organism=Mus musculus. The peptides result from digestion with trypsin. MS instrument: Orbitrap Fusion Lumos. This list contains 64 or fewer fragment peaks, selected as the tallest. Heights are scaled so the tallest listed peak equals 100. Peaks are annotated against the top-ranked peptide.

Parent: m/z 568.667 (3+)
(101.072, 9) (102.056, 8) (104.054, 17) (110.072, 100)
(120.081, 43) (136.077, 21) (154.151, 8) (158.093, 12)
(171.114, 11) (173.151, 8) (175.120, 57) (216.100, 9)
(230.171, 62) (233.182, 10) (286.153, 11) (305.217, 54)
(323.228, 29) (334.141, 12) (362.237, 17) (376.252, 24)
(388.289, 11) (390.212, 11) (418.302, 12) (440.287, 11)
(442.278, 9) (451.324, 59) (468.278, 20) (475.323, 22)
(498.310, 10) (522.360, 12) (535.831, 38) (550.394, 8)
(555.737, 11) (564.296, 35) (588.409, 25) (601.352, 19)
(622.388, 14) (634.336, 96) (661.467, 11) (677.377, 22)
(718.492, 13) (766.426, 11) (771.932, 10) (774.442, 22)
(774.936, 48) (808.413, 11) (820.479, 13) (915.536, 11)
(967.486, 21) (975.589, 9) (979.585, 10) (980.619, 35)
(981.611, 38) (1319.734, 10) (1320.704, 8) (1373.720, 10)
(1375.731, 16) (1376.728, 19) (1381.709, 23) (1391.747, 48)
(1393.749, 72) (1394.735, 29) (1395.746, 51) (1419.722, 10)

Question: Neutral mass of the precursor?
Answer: The m/z less the proton mass (1.00728), all multiplied by 3, is 1702.979 Da.

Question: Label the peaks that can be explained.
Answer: {"175.120": "y1 +R", "390.212": "y3 +SQ", "634.336": "y5 +MI", "535.831": "b4^2", "601.352": "b5^2 +M", "158.093": "y1-NH3", "286.153": "y2-NH3", "334.141": "internal AFD", "101.072": "Imm-Q", "104.054": "Imm-M", "120.081": "Imm-F", "305.217": "cleaved tag"}

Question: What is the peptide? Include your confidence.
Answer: (+304.21)-K(+304.21)AFDMISQR
Estimated confidence: 0.99
Alternatives: -

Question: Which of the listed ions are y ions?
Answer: y1, y3 and y5.

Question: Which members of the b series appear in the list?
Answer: b4 and b5.